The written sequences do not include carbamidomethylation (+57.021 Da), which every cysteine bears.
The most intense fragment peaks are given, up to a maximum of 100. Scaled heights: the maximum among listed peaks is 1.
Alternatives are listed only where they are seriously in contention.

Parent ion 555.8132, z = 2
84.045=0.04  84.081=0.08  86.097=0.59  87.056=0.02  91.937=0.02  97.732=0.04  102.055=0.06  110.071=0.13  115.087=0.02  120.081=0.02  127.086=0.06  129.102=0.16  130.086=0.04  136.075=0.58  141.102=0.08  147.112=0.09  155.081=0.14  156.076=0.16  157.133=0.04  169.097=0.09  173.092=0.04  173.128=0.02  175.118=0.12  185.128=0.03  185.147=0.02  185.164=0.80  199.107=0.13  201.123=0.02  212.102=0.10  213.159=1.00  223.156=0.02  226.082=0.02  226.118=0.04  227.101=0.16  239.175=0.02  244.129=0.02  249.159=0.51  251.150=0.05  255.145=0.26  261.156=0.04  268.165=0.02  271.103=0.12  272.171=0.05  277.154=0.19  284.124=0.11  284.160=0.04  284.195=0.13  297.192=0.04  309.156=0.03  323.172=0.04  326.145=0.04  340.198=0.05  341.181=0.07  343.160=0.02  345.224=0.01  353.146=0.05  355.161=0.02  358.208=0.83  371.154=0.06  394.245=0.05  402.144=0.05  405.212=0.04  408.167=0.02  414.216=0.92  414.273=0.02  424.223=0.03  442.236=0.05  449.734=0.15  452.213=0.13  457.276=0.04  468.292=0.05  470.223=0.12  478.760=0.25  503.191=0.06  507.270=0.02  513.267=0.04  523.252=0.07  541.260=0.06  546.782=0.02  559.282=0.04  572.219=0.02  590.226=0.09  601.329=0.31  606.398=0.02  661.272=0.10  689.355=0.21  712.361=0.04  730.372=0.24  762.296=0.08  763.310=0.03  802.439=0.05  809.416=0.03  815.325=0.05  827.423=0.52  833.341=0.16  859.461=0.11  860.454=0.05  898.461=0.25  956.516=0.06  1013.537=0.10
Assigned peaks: {"b(2)": 213.159, "y(8)^2": 414.216, "y(3)": 358.208, "a(2)": 185.164, "imm L/I": 86.097, "y(8)": 827.423, "y(6)": 601.329, "y(9)": 898.461, "y(7)": 730.372, "y(1)-18": 129.102, "internal-PE": 227.101, "y(9)^2": 449.734, "internal-PE-28": 199.107, "b(3)": 284.195, "internal-PEGSV": 470.223, "internal-PEG": 284.124, "internal-PN": 212.102, "y(1)": 147.112, "internal-AP": 169.097, "internal-AP-28": 141.102, "imm K-17": 84.081, "y(3)-17": 341.181, "imm E": 102.055, "internal-PEGS": 371.154, "y(3)-18": 340.198, "y(8)-18^2": 405.212, "y(2)": 261.156, "y(7)-18": 712.361, "internal-LA-28": 157.133, "imm E-18": 84.045, "y(1)-17": 130.086, "y(4)": 457.276, "internal-SVP": 284.160, "internal-LA": 185.128, "y(8)-18": 809.416, "y(2)-17": 244.129, "imm N": 87.056, "internal-APEG": 355.161}
Best hit: VLAPEGSVPNK (99%)
Mods: none | Formula: C49H83N13O16 | Precursor error: +3.4 ppm | Matched intensity: 60% | Cleavages seen: 8 of 10 | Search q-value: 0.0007 | Source protein: Ras GTPase-activating protein-binding protein 2 (G3bp2, P97379) | Location: 113-123 | Observed mass: 1109.612 Da

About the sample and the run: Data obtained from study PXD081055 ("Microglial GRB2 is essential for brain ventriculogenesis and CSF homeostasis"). Sampled organism(s): Mus musculus. Experimental condition: material: whole brain; genotype: wild type (Grb2 fl/fl control). Enzyme used for proteolysis: trypsin. These are HCD spectra acquired on Q Exactive Plus.